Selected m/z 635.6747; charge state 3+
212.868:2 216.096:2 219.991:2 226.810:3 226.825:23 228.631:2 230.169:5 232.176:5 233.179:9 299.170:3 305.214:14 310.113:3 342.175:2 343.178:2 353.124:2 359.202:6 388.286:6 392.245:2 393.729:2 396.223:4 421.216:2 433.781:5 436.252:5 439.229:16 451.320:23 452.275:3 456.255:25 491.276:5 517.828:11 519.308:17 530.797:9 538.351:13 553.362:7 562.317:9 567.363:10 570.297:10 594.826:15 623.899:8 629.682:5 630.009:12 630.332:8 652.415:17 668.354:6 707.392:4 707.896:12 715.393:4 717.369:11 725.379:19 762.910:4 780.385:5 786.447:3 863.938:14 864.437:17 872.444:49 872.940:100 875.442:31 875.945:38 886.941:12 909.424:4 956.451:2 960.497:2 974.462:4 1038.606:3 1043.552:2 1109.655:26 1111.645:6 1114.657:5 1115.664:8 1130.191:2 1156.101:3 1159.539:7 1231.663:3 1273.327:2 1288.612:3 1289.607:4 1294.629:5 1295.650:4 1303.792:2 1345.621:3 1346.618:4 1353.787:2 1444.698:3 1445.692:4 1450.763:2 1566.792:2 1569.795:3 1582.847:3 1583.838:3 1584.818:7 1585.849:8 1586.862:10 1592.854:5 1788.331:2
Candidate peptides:
1. (tmtpro)-RVWGQEQFNPPSR, 99%
Elemental formula: C79[13C]7H130N24[15N]2O23; Calculated mass: 1903.9978 Da; Share of listed intensity explained: 22%; Bonds covered: 9 of 12; Organism: Bdellovibrio bacteriovorus
Peaks accounted for:
y4 2+	228.631
tag ion	305.214
y3-NH3	342.175
y3	359.202
b4-NH3 2+	393.729
y4-NH3	439.229
y4	456.255
b6 2+	530.797
y5	570.297
b7 2+	594.826
p-NH3 3+	630.009
b8 2+	668.354
y6	717.369
b9 2+	725.379
b4-NH3	786.447
y8-H2O	956.451
y8	974.462
b6-NH3	1043.552
y10	1159.539
y11	1345.621
y11 iso1	1346.618
y12	1444.698
y12 iso1	1445.692

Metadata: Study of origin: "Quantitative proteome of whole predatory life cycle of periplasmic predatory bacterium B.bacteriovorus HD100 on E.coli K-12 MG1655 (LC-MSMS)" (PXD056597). Biological source: Bdellovibrio bacteriovorus HD100. Sample conditions: strain: HD100 and K-12 MG1655; material: cell pellet; genotype: wild type; medium: Ca/HEPES buffer. enzyme=trypsin. These spectra were measured on Orbitrap Fusion Lumos.